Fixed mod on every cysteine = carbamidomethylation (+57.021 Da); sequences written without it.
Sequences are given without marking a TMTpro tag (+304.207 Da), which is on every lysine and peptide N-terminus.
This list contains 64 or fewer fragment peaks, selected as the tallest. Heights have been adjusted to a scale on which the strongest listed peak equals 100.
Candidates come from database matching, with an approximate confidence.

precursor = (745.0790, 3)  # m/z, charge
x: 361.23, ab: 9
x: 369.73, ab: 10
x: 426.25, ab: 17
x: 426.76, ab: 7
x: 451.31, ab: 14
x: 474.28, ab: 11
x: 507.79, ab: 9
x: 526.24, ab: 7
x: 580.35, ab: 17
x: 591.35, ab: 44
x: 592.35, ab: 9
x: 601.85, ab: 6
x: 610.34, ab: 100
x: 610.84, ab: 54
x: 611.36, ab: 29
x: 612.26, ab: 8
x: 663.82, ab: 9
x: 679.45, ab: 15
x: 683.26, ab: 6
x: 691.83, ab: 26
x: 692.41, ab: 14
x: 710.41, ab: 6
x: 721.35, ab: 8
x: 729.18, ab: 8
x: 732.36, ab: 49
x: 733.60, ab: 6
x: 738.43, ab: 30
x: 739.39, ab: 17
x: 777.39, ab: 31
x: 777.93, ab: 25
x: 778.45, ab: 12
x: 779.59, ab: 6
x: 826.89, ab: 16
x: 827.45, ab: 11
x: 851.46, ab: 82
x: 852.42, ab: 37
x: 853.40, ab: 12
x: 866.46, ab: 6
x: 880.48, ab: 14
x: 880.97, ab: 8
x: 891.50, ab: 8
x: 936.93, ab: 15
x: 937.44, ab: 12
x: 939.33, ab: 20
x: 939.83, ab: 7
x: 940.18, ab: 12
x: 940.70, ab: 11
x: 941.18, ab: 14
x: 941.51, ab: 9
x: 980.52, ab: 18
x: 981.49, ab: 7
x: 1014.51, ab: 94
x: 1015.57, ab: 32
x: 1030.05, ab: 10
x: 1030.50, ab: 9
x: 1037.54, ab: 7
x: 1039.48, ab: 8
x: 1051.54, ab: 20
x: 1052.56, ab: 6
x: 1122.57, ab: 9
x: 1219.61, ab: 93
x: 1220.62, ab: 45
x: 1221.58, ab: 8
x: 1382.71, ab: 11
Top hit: SAQFLYPAAQLQHLWR (99%)
PTMs: only the fixed ones | Elemental formula: C99[13C]7H158N26[15N]2O25 | Calculated monoisotopic mass: 2232.2128 Da | Mass error: +1.0 ppm | Backbone bonds with an ion: 12 of 15 | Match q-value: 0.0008 | Protein: Alpha-mannosidase 2C1 (MAN2C1, I0FGW0) | Species: Macaca mulatta | Residues the ladder does not order: S1-Q3, L11-Q12
Assignments:
361.23 → y2
426.76 → y6^2
474.28 → y3
507.79 → b6^2
526.24 → y8^2
591.35 → b3
592.35 → b3 M+1
610.34 → y10^2
611.36 → y4
612.26 → y4 M+1
691.83 → y11^2 or b10^2
710.41 → a4
738.43 → b4
851.46 → b5
852.42 → y6
853.40 → y6 M+1
880.48 → b13^2
936.93 → b14^2
980.52 → y7
981.49 → y7 M+1
1014.51 → b6
1015.57 → b6 M+1
1030.05 → b15^2
1051.54 → y8
1052.56 → y8 M+1
1122.57 → y9
1219.61 → y10
1220.62 → y10 M+1
1382.71 → y11

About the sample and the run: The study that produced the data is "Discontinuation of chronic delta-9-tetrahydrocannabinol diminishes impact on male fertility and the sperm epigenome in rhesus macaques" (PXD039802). Origin (species): Macaca mulatta. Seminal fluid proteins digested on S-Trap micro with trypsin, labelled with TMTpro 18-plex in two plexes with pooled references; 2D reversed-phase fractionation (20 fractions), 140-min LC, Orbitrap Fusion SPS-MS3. Experimental condition: run type: fraction series; material: seminal fluid; mixed conditions: pre-THC, moderate THC, heavy THC and post-discontinuation samples plus pooled reference. The proteins were cleaved with trypsin. Run on Orbitrap Fusion. Fragments were measured at unit resolution, so match them within 0.5 m/z.